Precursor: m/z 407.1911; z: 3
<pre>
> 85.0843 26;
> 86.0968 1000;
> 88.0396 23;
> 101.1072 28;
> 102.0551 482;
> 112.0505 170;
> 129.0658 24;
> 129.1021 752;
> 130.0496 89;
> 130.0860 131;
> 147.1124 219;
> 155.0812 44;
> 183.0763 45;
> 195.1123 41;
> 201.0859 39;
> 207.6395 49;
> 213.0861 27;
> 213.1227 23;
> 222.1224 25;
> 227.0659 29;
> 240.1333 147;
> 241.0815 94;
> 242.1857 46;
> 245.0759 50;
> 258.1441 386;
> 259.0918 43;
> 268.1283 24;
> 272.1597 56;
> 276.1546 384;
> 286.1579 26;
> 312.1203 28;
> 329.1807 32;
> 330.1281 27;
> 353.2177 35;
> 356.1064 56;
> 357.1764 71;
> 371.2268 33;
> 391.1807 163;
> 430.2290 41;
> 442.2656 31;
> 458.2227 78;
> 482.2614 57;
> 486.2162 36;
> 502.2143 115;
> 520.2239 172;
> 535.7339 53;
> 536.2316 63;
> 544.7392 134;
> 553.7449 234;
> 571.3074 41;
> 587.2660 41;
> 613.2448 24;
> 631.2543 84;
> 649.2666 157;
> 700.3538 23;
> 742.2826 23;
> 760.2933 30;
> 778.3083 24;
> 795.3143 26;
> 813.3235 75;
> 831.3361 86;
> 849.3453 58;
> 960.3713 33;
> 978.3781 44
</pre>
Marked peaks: 147.1124 -> y1 +K | 276.1546 -> y2 +E | 391.1807 -> y3 +D | 520.2239 -> y4 +E | 649.2666 -> y5 +E | 778.3083 -> y6 +E | 849.3453 -> y7 +A | 553.7449 -> y9^2+ +KE | 242.1857 -> b2 +IK | 371.2268 -> b3 +E | 442.2656 -> b4 +A | 571.3074 -> b5 +E | 286.1579 -> b5^2+ | 700.3538 -> b6 +E | 129.1021 -> y1-H2O | 130.0860 -> y1-NH3 | 258.1441 -> y2-H2O | 502.2143 -> y4-H2O | 631.2543 -> y5-H2O | 760.2933 -> y6-H2O | 831.3361 -> y7-H2O | 960.3713 -> y8-H2O | 544.7392 -> y9-H2O^2+ | 353.2177 -> b3-H2O | 213.1227 -> b4-NH3^2+ | 183.0763 -> internal-EA-H2O | 201.0859 -> internal-EA | 227.0659 -> internal-ED-H2O | 241.0815 -> internal-EE-H2O | 245.0759 -> internal-ED | 259.0918 -> internal-EE | 312.1203 -> internal-EAE-H2O | 329.1807 -> internal-KEA | 330.1281 -> internal-EAE | 458.2227 -> internal-KEAE | 86.0968 -> Imm-L/I | 88.0396 -> Imm-D | 101.1072 -> Imm-K | 102.0551 -> Imm-E
First choice: IKEAEEEDEK
Posterior probability: 0.90
Next best: none
Modified residues: none; Chemical formula: C50H82N12O23; Error: -8.3 ppm; Protein's organism: Homo sapiens; Neutral mass: 1218.551 Da

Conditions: The biological material was derived from Homo sapiens. Sample conditions: strain: K562; treatment: none (nuclear proteome); extract: nuclear extract, FASP digest; method: label-free, SAX fractionation; fraction: SAX pH 4. The protease used was trypsin. Fragmented using HCD.